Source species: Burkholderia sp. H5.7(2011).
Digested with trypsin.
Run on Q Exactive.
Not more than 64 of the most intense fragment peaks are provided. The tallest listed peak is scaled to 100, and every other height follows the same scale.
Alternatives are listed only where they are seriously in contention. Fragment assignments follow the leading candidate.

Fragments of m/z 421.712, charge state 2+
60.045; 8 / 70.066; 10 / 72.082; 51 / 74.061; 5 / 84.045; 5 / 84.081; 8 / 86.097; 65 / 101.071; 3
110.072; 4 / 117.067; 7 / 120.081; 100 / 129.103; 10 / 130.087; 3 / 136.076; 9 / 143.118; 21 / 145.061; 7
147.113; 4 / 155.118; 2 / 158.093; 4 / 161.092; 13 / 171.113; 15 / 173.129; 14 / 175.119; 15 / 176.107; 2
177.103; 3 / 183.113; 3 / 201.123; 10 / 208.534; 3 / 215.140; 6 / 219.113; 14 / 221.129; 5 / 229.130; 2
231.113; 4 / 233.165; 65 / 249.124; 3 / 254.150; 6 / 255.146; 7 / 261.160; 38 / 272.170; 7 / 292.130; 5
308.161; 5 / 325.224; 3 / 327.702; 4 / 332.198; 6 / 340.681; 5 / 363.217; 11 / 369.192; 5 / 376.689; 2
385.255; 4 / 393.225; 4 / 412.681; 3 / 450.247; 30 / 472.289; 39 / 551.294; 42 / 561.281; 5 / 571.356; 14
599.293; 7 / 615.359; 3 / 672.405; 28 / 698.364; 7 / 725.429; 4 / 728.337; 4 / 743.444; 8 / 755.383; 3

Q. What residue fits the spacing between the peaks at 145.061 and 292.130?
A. The match is phenylalanine (F): gap 147.069, residue mass 147.068.

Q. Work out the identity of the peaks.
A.
y1 +R 175.119
y3 +FA 393.225
y4 +G 450.247
y5 +T 551.294
y6 +F 698.364
y7 +G 755.383
b2 +SG 145.061
b3 +F 292.130
y1-17 158.093
y2-17 229.130
y6-18^2 340.681
y7-18^2 369.192
a1 60.045
a2 117.067
imm. T 74.061
imm. F 120.081

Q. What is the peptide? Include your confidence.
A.
1. SGFTGFAR: firm
Apparently also in the isolation window: VATVSLPR, charge 2, m/z 421.76; its peaks: b2 171.113, y2 272.170, y3 385.255, y4 472.289, y5 571.356, y6 672.405, y7 743.444